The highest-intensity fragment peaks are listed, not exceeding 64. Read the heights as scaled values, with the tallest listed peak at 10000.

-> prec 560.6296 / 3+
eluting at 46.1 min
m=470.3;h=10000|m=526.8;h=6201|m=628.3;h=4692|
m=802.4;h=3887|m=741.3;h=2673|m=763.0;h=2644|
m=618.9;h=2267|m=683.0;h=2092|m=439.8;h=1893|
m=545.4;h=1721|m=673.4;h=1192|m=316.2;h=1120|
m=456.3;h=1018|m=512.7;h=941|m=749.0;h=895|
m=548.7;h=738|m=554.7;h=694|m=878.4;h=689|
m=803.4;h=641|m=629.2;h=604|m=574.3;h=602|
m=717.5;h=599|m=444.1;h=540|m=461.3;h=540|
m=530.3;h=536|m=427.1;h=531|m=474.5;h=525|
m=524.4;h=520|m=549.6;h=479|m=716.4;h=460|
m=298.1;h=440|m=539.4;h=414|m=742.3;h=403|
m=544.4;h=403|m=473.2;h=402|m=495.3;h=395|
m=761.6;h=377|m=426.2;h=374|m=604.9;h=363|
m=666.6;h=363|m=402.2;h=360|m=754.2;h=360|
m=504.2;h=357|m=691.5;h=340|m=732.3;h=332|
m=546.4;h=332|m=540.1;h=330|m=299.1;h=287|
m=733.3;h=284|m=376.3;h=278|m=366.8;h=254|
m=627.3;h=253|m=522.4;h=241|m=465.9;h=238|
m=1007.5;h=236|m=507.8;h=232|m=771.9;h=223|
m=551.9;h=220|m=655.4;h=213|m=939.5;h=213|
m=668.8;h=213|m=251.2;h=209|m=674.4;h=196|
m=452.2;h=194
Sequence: [+229.1629]-AATTVEHLAIQC[+57.0215]H, confident, 99%
PTMs: a TMT 6/10/11-plex tag on the N-terminus and carbamidomethylation on C12 | Calculated monoisotopic mass: 1678.8664 Da | Bond coverage: 9 of 12 | Source protein: ATP-dependent RNA helicase DDX50 (DDX50, Q9BQ39) | Residues: 358-370 | Order not fixed by the main ion series: A1-T3, A9-I10
What each peak is: y_2-H2O 298.1; y_2 316.2; y_3-H2O 426.2; y_3-NH3 427.1; y_7 2+ 439.8; y_3 444.1; b_3-NH3 456.3; b_7 2+ 470.3; b_3 473.2; y_8 2+ 504.2; b_8 2+ 526.8; b_4 574.3; b_10 2+ 618.9; y_5 628.3; y_5 13C 629.2; b_5 673.4; b_5 13C 674.4; b_11 2+ 683.0; y_6 741.3; y_6 13C 742.3; b_12 2+ 763.0; b_6 802.4; b_6 13C 803.4; y_7 878.4; b_7 939.5; y_8 1007.5

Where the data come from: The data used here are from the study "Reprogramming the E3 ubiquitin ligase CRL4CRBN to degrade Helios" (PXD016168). Sample source (organism): Homo sapiens. Sample conditions: run type: fraction series; strain: Jurkat; material: cells; health: T-cell acute lymphoblastic leukemia cell line; time: 4 hours; tmt channels: vehicle (DMSO) x3, ALV1 1 µM, ALV2 1 µM; fraction: 4. Enzymatic digestion was performed using trypsin. Spectra were acquired by CID fragmentation; the instrument was Orbitrap Fusion Lumos. Fragment tolerance: 0.5 m/z.